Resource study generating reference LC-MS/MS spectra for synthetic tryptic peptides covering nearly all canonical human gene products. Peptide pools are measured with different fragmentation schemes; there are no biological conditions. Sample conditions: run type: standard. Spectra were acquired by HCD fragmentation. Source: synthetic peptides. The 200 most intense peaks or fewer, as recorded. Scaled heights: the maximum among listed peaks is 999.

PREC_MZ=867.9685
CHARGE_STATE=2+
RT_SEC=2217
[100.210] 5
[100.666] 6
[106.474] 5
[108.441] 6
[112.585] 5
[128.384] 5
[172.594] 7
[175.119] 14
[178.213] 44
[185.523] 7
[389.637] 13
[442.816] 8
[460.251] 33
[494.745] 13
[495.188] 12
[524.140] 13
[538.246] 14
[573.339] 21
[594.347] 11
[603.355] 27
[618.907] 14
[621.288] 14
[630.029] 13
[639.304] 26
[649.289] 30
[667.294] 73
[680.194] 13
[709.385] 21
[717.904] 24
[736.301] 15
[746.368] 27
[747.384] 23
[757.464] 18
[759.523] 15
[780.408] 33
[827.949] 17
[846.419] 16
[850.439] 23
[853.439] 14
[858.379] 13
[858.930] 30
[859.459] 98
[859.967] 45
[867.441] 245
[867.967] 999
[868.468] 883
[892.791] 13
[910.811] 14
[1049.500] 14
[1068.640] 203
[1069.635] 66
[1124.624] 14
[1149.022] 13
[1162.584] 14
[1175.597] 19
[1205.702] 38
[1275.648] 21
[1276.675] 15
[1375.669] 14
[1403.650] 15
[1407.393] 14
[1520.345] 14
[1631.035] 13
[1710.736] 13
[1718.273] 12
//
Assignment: WNQTHPTIAILPTSR
Certainty: 0.99
Runners-up: nothing close
Precursor neutral mass: 1733.922 Da
Peaks accounted for: [(867.967, "parent²⁺"), (868.468, "parent²⁺ M+1"), (1068.640, "y10"), (859.459, "parent-NH3²⁺"), (667.294, "b5"), (1069.635, "y10 M+1"), (859.967, "parent-NH3²⁺ M+1"), (1205.702, "y11"), (460.251, "y4"), (649.289, "b5-H2O"), (603.355, "y11²⁺"), (639.304, "a5"), (717.904, "y13²⁺"), (573.339, "y5"), (709.385, "y13-NH3²⁺"), (757.464, "y7"), (1049.500, "b9"), (1162.584, "b10"), (175.119, "y1"), (594.347, "y11-H2O²⁺")]